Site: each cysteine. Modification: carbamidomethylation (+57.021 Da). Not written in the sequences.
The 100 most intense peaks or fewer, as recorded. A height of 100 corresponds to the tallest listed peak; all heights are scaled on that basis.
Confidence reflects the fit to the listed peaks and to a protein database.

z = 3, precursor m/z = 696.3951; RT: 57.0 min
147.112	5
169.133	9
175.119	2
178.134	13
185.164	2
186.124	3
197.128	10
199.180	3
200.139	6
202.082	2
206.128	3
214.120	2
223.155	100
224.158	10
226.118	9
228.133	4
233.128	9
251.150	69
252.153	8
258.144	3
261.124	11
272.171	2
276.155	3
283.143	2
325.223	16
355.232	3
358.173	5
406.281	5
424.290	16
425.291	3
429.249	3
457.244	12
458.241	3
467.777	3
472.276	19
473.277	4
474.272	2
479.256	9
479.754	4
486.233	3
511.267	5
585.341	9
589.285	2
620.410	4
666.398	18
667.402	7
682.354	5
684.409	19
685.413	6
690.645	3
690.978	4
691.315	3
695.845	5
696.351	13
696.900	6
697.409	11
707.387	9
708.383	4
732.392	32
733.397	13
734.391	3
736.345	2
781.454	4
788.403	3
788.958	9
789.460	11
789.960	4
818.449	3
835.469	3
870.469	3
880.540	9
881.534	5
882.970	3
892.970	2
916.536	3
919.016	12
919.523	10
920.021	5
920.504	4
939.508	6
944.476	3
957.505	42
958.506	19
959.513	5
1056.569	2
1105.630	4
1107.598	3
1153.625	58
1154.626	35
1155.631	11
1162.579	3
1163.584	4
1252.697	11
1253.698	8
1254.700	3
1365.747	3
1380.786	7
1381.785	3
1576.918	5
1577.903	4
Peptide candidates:
1) HIPYPVKVPVPQPYPVEK | 99%
Mods: none
Share of listed intensity explained: 78%
Backbone bonds with an ion: 11 of 17
From protein: Uncharacterized protein (100120344, A0A7M6UMG7)
Residues: 184-201
Protein's organism: Nasonia vitripennis
Residues the ladder does not order: H1-I2, P3-Y4, P5-V6, P11-Q12, P13-Y14, P15-V16
Interpreted peaks:
mz,ion
147.11,y(1)
276.16,y(2)
472.28,y(4)
732.39,y(6)
957.51,y(8)
479.26,y(8)^2
1056.57,y(9)
1153.63,y(10)
1252.70,y(11)
1380.79,y(12)
1576.92,y(14)
788.96,y(14)^2
919.02,y(16)^2
251.15,b(2)
511.27,b(4)
707.39,b(6)
467.78,b(8)^2
258.14,y(2)-18
818.45,b(7)-17
916.54,b(8)-18
223.16,a(2)
169.13,int(PV-28)
197.13,int(PV)
226.12,int(PQ)
233.13,int(PY-28)
261.12,int(PY)
325.22,int(PVK)
358.17,int(PYP)
424.29,int(PVKV)
457.24,int(PYPV)
486.23,int(PQPY)
585.34,int(PYPVK)
620.41,int(PVKVPV)
682.35,int(PVPQPY)
684.41,int(PYPVKV)
224.16,a(2)+i
252.15,b(2)+i
425.29,int(PVKV)+i
473.28,y(4)+i
479.75,y(8)^2+i
685.41,int(PYPVKV)+i
733.40,y(6)+i
789.46,y(14)^2+i
789.96,y(14)^2+2i
919.52,y(16)^2+i
920.02,y(16)^2+2i
958.51,y(8)+i
959.51,y(8)+2i
1154.63,y(10)+i
1155.63,y(10)+2i
1253.70,y(11)+i
1254.70,y(11)+2i
1381.79,y(12)+i

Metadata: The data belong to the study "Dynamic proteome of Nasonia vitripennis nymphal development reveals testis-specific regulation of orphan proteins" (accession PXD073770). Source organism: Nasonia vitripennis. The digest was prepared with trypsin. The instrument used was Q Exactive HF.